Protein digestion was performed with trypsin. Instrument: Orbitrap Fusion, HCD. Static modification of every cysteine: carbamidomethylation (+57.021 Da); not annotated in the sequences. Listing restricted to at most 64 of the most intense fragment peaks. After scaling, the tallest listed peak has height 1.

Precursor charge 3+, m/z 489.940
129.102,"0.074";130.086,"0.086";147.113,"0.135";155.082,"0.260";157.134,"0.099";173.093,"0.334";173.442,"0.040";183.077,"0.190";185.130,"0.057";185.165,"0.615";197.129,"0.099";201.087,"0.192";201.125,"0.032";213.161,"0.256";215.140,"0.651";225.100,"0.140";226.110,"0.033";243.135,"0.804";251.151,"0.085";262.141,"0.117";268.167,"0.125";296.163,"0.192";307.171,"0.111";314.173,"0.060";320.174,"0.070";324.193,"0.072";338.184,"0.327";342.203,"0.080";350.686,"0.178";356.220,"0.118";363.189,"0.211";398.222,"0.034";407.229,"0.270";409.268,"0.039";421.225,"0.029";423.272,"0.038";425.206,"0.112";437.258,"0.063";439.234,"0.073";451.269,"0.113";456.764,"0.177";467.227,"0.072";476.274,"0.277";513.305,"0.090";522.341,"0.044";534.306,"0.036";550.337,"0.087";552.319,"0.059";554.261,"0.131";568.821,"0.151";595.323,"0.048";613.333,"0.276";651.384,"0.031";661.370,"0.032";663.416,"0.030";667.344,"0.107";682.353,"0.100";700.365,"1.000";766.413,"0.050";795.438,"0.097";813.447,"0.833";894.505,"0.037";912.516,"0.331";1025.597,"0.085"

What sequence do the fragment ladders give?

Precursor at m/z 489.940 and 3+, hence neutral mass 1466.798 Da.

Beginning at water plus a proton (19.018), read the y ions from the C-terminus:
y1 147.113: +128.095 = K
y2 262.141: +115.028 = D
y3 363.189: +101.048 = T
y4 476.274: +113.085 = L/I
y5 613.333: +137.059 = H
y6 700.365: +87.032 = S
y7 813.447: +113.082 = L/I
y8 912.516: +99.069 = V
y9 1025.597: +113.081 = L/I
Taking the last y ion from MH+ leaves 442.21 = a gap (residues unknown)

b series, reading in from the N-terminus, initial value a proton (1.007):
b2 201.087: +200.080 = possibly A + E (order not shown)
b3 314.173: +113.086 = L/I

Across the two ladders, b 314.173 to the complement of y 1025.597: 129.04 = E

Combined: (200.080 Da)LELVLSHLTDK. These steps give only the mass of each gap. L is written for L/I.

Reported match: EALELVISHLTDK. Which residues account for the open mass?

EA weighs 200.080, for the gap of 200.080.
Its calculated mass is 1466.798 Da, and the precursor gives 1466.798.

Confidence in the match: very high
Peak assignments: 147.113 (y1); 262.141 (y2); 363.189 (y3); 476.274 (y4); 613.333 (y5); 307.171 (y5²⁺); 700.365 (y6); 350.686 (y6²⁺); 813.447 (y7); 407.229 (y7²⁺); 912.516 (y8); 456.764 (y8²⁺); 1025.597 (y9); 513.305 (y9²⁺); 201.087 (b2); 314.173 (b3); 129.102 (y1-H2O); 130.086 (y1-NH3); 595.323 (y5-H2O); 682.353 (y6-H2O); 795.438 (y7-H2O); 398.222 (y7-H2O²⁺); 894.505 (y8-H2O); 568.821 (y10-H2O²⁺); 661.370 (y12-NH3²⁺); 183.077 (b2-H2O); 296.163 (b3-H2O); 425.206 (b4-H2O); 173.093 (a2); 157.134 (internal AL-CO); 185.130 (internal AL); 185.165 (internal LV-CO); 197.129 (internal LT-H2O); 201.125 (internal IS); 213.161 (internal LV); 215.140 (internal LT); 225.100 (internal SH); 243.135 (internal LE); 251.151 (internal HL); 320.174 (internal ISH-H2O); 324.193 (internal ELV-H2O); 338.184 (internal ISH); 342.203 (internal ELV); 356.220 (internal LEL); 439.234 (internal SHLT); 451.269 (internal ISHL); 467.227 (internal HLTD)